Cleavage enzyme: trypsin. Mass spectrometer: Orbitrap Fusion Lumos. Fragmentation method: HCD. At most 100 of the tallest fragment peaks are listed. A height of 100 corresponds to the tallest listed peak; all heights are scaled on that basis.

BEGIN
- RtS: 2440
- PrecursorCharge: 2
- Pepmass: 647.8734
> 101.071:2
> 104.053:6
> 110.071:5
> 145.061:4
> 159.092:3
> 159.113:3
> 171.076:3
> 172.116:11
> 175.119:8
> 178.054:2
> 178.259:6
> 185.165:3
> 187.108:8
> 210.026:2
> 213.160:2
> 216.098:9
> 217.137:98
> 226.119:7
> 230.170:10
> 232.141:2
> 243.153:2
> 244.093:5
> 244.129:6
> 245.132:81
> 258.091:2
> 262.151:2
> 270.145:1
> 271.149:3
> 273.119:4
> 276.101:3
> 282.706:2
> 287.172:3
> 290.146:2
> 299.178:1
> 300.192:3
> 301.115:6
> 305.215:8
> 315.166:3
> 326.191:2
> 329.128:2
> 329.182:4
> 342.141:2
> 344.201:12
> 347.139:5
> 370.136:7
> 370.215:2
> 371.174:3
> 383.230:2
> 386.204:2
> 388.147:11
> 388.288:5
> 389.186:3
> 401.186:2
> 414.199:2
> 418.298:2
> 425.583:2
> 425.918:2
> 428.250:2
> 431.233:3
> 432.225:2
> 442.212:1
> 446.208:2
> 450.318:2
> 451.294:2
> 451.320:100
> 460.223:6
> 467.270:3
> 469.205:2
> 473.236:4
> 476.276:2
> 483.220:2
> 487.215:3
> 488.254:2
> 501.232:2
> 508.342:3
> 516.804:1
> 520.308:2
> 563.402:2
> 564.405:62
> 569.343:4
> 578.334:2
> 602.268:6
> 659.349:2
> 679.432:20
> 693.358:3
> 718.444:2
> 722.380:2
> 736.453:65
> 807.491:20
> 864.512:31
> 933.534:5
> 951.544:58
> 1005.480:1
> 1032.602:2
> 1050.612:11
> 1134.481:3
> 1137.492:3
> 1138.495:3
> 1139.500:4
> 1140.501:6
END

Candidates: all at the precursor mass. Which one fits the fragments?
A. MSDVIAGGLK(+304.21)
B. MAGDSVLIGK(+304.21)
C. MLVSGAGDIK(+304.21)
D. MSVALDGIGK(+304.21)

Answer C: MLVSGAGDIK(+304.21). The number of matched b and y ions is 2 for A, 2 for B, 13 for C and 3 for D.

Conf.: confident
Peak labels: y1 451.320, a2 217.137, b2 245.132, y4 736.453, y2 564.405, y7 951.544, y6 864.512, y3 679.432, y5 807.491, b3 344.201, y8 1050.612, internal SGA 216.098, tag ion 305.215, internal VS 187.108, internal VSG-H2O 226.119, imm M 104.053, internal VSG 244.129, internal GAGD 301.115, y7-H2O 933.534, internal AGD 244.093, internal SG 145.061, internal SGAG 273.119, y7-H2O 2+ 467.270, internal LVS 300.192, internal VSGA 315.166, internal LV-CO 185.165, b4 431.233, internal VS-CO 159.113, internal LV 213.160, b3-H2O 326.191, y4-H2O 718.444, y7 2+ 476.276, b5 488.254, y8-H2O 1032.602, y8-H2O 2+ 516.804